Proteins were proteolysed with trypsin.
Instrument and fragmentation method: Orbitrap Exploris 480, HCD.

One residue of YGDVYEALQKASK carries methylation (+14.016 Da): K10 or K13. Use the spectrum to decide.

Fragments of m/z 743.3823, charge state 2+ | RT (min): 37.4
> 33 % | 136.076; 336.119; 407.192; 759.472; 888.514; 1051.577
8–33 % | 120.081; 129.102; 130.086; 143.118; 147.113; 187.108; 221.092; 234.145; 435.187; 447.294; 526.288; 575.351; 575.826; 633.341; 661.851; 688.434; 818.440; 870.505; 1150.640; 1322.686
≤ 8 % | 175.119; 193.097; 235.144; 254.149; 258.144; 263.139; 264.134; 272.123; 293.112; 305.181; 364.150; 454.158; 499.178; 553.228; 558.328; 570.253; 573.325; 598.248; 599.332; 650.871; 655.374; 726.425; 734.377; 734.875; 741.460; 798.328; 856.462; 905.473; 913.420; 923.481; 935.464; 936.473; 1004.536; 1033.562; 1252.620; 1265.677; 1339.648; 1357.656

The site is K10, that is, YGDVYEALQK(+14.02)ASK. A fit to y(1) at 147.113, y(2) at 234.145 and b(11) at 1252.620 is obtained with K10 and not with K13.

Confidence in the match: fairly high
Matched peaks: 336.119 -> b(3); 1051.577 -> y(9); 136.076 -> imm. Y; 888.514 -> y(8); 759.472 -> y(7); 407.192 -> a(4); 688.434 -> y(6); 129.102 -> y(1)-H2O; 435.187 -> b(4); 575.351 -> y(5); 661.851 -> y(12)^2; 447.294 -> y(4); 147.113 -> y(1); 234.145 -> y(2); 221.092 -> b(2); 575.826 -> y(10)^2; 526.288 -> y(9)^2; 1150.640 -> y(10); 633.341 -> y(11)^2; 870.505 -> y(8)-H2O; 130.086 -> y(1)-NH3; 1322.686 -> y(12); 272.123 -> int(GDV); 734.875 -> precursor-NH3^2; 570.253 -> a(5); 734.377 -> precursor-H2O^2; 293.112 -> int(YE); 1033.562 -> y(9)-H2O; 235.144 -> int(VY-CO); 1252.620 -> b(11); 305.181 -> y(3); 1265.677 -> y(11); 364.150 -> int(YEA); 193.097 -> a(2); 1339.648 -> b(12); 263.139 -> int(VY); 558.328 -> y(5)-NH3; 598.248 -> b(5); 798.328 -> b(7); 741.460 -> y(7)-H2O